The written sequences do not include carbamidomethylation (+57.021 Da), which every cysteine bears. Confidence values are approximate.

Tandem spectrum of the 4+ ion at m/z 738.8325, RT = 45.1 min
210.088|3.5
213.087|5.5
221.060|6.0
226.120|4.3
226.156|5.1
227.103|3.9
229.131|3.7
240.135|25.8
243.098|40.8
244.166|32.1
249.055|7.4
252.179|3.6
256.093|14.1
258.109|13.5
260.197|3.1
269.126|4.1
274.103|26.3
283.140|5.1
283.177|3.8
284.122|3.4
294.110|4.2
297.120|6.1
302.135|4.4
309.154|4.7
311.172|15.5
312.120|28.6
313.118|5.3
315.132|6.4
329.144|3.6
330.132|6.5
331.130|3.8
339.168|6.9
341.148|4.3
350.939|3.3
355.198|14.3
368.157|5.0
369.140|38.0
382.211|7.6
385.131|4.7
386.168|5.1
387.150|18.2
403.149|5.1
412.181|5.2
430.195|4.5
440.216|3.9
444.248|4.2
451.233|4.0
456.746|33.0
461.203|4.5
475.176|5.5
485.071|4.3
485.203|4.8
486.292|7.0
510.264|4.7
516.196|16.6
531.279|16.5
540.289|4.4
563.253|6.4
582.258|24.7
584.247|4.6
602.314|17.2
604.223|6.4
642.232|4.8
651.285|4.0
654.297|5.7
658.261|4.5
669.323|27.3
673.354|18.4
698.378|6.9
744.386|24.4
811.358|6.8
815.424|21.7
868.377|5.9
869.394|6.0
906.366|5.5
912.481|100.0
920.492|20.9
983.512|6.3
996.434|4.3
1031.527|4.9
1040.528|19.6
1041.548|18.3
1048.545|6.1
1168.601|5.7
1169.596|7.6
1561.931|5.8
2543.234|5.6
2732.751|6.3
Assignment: [Acetyl]-AESGESGGPPGSQDSAAGAEGAGAPAAAASAEPK
Confidence: 90%
Modified residues: acetylation on the N-terminus
Elemental formula: C119H186N36O52
Intensity explained: 66%
Order not fixed by the main ion series: A1-E2, S6-E20, G21-A22, A31-E32, P33-K34
Peak assignments: 912.481 y10, 243.098 b2, 369.140 b4-18, 456.746 y10(2+), 244.166 y2, 312.120 b3-18, 274.103 internal ESG, 240.135 internal APA, 744.386 y8, 815.424 y9, 1040.528 y12, 673.354 y7, 387.150 b4, 602.314 y6, 516.196 b5, 531.279 y5, 311.172 internal APAA, 355.198 y3-18, 256.093 internal ESG-18, 258.109 internal GAE, 1169.596 y14 isotope, 382.211 internal PAAAA, 339.168 internal PPGS, 330.132 b3, 315.132 internal GAEG, 983.512 y11, 1168.601 y14, 226.156 y2-18, 403.149 internal ESGE, 642.232 b7-18, 485.203 internal PGSQD, 309.154 internal GGPP, 302.135 a3, 226.120 internal GAP, 444.248 y4, 227.103 internal EP, 329.144 internal AGAE

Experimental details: Sample species: Homo sapiens. The sample: material: cultured colon cancer cells; method: Q Exactive LC-MS/MS. The protease used was trypsin. Fragmentation method: HCD.